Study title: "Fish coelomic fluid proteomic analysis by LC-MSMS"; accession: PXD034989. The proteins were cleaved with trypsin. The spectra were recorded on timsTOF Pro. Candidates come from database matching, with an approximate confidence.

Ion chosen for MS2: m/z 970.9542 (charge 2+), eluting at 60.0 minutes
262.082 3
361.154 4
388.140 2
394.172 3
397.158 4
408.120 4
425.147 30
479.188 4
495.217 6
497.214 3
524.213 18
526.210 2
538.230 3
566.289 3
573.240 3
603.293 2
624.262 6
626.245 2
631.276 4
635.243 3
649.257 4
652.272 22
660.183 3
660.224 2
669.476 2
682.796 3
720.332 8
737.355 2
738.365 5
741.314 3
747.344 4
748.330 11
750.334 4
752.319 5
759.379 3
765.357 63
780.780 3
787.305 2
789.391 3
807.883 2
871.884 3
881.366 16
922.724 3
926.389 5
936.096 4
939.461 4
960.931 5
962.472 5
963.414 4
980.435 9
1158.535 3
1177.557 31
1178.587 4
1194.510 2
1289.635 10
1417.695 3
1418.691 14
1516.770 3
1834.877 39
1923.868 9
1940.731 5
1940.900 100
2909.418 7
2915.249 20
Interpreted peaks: 394.172: y3 +C[Carbamidomethyl]SK, 495.217: y4 +T, 624.262: y5 +E, 752.319: y6 +Q, 881.366: y7 +E, 980.435: y8 +V, 1289.635: y11 +LPV, 1417.695: y12 +Q, 1516.770: y13 +V, 262.082: b2 +M[Oxidation]N, 425.147: b3 +Y, 524.213: b4 +V, 652.272: b5 +Q, 765.357: b6 +L, 963.414: y8-17, 1158.535: y10-18, 408.120: b3-17, 635.243: b5-17, 747.344: b6-18, 748.330: b6-17, 397.158: a3, 1940.900: precursor
Rank 1: M[Oxidation]NYVQLPVVEQETC[Carbamidomethyl]SK
How sure: 99%
Other candidates: nothing close
Elemental formula: C82H133N21O29S2 | Share of listed intensity explained: 58% | Observed mass: 1939.894 Da | Order not shown by the fragments: M1-N2, P7-V8, C14-K16